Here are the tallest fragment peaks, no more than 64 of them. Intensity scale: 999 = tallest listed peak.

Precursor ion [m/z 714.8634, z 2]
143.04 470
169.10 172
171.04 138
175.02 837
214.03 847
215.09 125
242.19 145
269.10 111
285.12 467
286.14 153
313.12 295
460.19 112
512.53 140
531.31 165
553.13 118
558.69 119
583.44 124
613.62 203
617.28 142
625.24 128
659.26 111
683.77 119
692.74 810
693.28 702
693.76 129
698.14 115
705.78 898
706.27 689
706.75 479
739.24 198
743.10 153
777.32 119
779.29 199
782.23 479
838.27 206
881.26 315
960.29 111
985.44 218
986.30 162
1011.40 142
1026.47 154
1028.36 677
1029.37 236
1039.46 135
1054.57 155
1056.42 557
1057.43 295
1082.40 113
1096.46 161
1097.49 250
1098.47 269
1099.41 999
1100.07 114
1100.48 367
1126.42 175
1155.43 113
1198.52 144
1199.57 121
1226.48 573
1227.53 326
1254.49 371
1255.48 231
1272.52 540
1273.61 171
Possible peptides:
- RKGM[Oxidation]PSPPQQMR | probable, 85%
Elemental formula: C58H101N21O17S2
Precursor error: -0.2 ppm
Backbone bonds with an ion: 4 of 11
Protein's organism: Trichodesmium erythraeum
Order not fixed by the main ion series: G3-P7, P8-M11
Ion assignments: 175.02 = y1 | 659.26 = y5 | 1272.52 = y11 | 285.12 = b2 | 1254.49 = b11 | 739.24 = y6-NH3 | 1126.42 = y10-H2O | 705.78 = precursor-H2O(2+) | 1255.48 = b11+i | 1273.61 = y11+i

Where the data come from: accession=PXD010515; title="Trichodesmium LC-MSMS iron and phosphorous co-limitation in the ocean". Taxonomy: Trichodesmium erythraeum IMS101. Sample details: strain: IMS101. Digestion enzyme: trypsin. Instrument used: Orbitrap Fusion. MS2 resolution: low (0.5 m/z tolerance).